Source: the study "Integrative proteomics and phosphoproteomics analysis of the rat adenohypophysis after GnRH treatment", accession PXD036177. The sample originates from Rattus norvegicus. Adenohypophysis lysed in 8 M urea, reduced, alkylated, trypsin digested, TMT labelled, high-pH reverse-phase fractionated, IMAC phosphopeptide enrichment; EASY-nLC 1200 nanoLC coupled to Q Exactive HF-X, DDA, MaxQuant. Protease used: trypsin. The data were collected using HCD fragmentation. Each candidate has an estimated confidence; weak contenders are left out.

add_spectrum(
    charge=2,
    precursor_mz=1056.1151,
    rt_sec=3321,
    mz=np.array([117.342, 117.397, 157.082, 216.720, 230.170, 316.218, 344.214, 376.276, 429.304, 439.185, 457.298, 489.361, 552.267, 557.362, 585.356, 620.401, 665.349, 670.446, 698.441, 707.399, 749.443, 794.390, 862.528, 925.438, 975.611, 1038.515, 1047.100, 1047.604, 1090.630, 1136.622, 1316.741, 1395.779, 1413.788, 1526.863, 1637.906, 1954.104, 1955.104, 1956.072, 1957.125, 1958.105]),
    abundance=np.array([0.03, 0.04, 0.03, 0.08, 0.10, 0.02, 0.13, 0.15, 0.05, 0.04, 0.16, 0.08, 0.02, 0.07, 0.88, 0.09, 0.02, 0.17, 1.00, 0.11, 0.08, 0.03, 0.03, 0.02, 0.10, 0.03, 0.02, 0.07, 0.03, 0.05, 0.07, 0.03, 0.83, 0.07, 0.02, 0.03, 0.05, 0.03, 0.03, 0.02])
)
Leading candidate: [+229.1629]-NLQIPPEDLIEMLK[+229.1629] (near certain, 99%)
Mods: a TMT 6/10/11-plex tag on the N-terminus and a TMT 6/10/11-plex tag on K14; Elemental formula: C90[13C]8H165N19[15N]2O27S; Cleavages seen: 12 of 13; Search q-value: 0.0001; Protein match: Secretogranin-2 (Scg2, P10362); Species: Rattus norvegicus; Precursor neutral mass: 2110.216 Da; Residues the ladder does not order: P6-E7
Assignments: tag ion 230.17, a1 316.22, b1 344.21, y1 376.28, a2 429.30, int PPED 439.19, b2 457.30, y2 489.36, int PPEDL 552.27, a3 557.36, b3 585.36, y3 620.40, int PPEDLI 665.35, a4 670.45, b4 698.44, y10 2+ 707.40, y4 749.44, y5 862.53, y6 975.61, p-H2O 2+ 1047.10, p-NH3 2+ 1047.60, y7 1090.63, b8 1136.62, y9 1316.74, y10-H2O 1395.78, y10 1413.79, y11 1526.86, y12-NH3 1637.91